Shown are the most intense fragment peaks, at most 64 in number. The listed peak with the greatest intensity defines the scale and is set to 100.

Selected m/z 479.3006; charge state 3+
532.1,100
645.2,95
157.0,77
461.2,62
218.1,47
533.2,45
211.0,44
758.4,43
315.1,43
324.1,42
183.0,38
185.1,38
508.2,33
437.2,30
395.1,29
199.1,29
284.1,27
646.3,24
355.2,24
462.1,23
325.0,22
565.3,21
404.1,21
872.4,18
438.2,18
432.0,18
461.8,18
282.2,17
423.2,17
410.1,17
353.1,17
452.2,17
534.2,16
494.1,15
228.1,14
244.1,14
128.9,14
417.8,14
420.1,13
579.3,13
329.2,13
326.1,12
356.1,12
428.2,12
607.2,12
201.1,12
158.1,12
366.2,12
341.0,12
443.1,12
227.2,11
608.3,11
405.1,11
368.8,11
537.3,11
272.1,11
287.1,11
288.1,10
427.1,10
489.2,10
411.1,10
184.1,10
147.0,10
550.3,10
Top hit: ALVAPILLIAGGEAK
Confidence: firm
Chemical formula: C67H118N16O18 | Theoretical neutral mass: 1434.8810 Da | Error: -0.7 ppm | Explained intensity: 42% | Bond coverage: 11 of 14 | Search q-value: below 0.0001 | Protein match: UDP-N-acetylmuramoylalanine--D-glutamate ligase (murD, Q10WA5) | Residues the ladder does not order: A1-L2, G12-E13
Fragment ions:
- y1, 147.0
- a2, 157.0
- b2, 185.1
- y2, 218.1
- b3, 284.1
- b4, 355.2
- y4, 404.1
- b5, 452.2
- y5, 461.2
- y6, 532.1
- y6+i, 533.2
- b6, 565.3
- y7 or b14(2+), 645.2
- y8, 758.4

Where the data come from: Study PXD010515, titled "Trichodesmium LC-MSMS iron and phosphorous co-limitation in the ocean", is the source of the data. The sample is from Trichodesmium erythraeum IMS101. Recorded for this sample: strain: IMS101. The digest was prepared with trypsin. Instrument = Orbitrap Fusion. Fragment m/z values are accurate only to about 0.5.